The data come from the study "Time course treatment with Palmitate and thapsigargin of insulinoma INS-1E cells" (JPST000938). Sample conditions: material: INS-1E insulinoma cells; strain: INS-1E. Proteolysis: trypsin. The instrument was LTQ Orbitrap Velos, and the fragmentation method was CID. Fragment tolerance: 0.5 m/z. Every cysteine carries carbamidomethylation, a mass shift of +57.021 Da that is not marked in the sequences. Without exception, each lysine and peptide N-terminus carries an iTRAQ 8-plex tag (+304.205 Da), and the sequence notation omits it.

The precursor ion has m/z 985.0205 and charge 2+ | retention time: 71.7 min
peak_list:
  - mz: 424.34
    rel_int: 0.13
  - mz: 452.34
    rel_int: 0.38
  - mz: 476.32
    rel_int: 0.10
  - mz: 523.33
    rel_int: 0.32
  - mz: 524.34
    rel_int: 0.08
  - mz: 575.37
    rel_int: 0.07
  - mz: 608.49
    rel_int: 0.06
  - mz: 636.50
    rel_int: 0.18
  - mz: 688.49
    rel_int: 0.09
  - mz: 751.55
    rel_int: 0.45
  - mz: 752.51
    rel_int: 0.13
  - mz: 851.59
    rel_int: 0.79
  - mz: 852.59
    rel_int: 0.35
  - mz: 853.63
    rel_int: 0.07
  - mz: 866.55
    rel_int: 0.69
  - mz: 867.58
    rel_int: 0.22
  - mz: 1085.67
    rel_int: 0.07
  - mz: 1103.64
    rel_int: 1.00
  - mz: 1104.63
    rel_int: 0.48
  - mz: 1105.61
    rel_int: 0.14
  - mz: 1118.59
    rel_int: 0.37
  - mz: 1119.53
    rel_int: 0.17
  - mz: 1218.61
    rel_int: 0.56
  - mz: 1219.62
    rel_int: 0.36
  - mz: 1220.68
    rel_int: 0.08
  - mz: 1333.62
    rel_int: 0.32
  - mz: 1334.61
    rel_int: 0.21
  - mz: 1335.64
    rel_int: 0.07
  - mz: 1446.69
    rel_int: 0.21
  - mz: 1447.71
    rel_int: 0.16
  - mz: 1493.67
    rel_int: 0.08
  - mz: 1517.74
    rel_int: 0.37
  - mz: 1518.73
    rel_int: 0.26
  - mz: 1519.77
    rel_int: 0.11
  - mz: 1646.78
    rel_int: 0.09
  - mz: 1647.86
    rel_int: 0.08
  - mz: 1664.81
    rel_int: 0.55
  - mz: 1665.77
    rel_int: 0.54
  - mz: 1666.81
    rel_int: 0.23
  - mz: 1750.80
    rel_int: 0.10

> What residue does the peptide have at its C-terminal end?
The residue is arginine (R).

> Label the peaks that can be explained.
424.34 [a1]; 452.34 [b1]; 476.32 [y4]; 523.33 [b2]; 524.34 [b2 isotope]; 575.37 [y5]; 608.49 [a3]; 636.50 [b3]; 688.49 [y6]; 751.55 [b4]; 752.51 [b4 isotope]; 851.59 [y7]; 852.59 [y7 isotope]; 866.55 [b5]; 867.58 [b5 isotope]; 1085.67 [y9-H2O]; 1103.64 [y9]; 1104.63 [y9 isotope]; 1118.59 [b7]; 1119.53 [b7 isotope]; 1218.61 [y10]; 1219.62 [y10 isotope]; 1333.62 [y11]; 1334.61 [y11 isotope]; 1446.69 [y12]; 1447.71 [y12 isotope]; 1493.67 [b10]; 1517.74 [y13]; 1518.73 [y13 isotope]

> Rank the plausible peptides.
FAIDDHDYLVSLTR (confidence 0.99)

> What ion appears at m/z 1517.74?
m/z 1517.74 is y13: the last 13 residues (AIDDHDYLVSLTR), charge 1+.

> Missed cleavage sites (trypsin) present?
There are none.